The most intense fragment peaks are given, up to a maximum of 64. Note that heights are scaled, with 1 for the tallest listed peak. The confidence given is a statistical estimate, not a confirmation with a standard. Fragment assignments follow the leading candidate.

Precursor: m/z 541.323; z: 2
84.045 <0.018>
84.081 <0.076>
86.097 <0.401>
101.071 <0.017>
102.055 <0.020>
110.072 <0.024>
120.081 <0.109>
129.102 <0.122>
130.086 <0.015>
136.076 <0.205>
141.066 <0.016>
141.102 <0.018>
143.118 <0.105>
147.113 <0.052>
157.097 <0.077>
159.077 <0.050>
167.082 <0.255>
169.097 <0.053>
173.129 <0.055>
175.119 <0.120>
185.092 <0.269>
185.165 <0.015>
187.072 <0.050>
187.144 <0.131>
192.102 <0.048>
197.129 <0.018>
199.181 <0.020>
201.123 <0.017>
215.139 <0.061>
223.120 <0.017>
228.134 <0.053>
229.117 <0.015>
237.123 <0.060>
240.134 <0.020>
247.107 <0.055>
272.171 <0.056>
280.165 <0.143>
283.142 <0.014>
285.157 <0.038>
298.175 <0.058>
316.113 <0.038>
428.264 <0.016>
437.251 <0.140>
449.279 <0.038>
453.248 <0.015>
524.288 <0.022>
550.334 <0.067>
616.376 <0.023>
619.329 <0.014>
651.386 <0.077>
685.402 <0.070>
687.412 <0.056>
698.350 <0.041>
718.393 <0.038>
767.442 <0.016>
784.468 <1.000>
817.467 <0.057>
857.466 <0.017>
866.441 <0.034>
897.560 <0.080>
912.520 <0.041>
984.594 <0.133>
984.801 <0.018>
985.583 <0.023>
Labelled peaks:
y1 175.119
y5 616.376
y6 687.412
y7 784.468
y8 897.560
y8++ 449.279
y9 984.594
b2 185.092
b3 298.175
y7-NH3 767.442
b2-H2O 167.082
b3-H2O 280.165
a2 157.097
PA-CO internal 141.102
PA internal 169.097
SL-CO internal 173.129
TI-CO internal 187.144
TI-H2O internal 197.129
SL internal 201.123
TI internal 215.139
PAN internal 283.142
immonium L/I 86.097
Shortlist:
1) PSLPANTIIR 99%
Modifications: none | Elemental formula: C48H84N14O14 | Calculated monoisotopic mass: 1080.6291 Da | Share of listed intensity explained: 60% | Backbone bonds with an ion: 6 of 9 | From protein: Band 7 domain-containing protein (SMACR_03353, A0A8S8ZJN3) | Position in protein: 83-92 | Taxon: Sordaria macrospora | Neutral mass: 1080.631 Da | Residues whose order the peaks leave open: N6-I9

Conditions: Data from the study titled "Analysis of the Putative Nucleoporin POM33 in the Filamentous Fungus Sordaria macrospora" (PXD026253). The sample was sourced from Sordaria macrospora. Sample details: material: mycelium; medium: biomalt maize medium (BMM), liquid; time: 3 days growth; extract: anti-TagRFP-T pulldown, in-gel tryptic digest. Digestion protease: trypsin. Instrument | Q Exactive HF. Processing: isotope clusters collapsed and converted to charge 1; other peaks left as measured.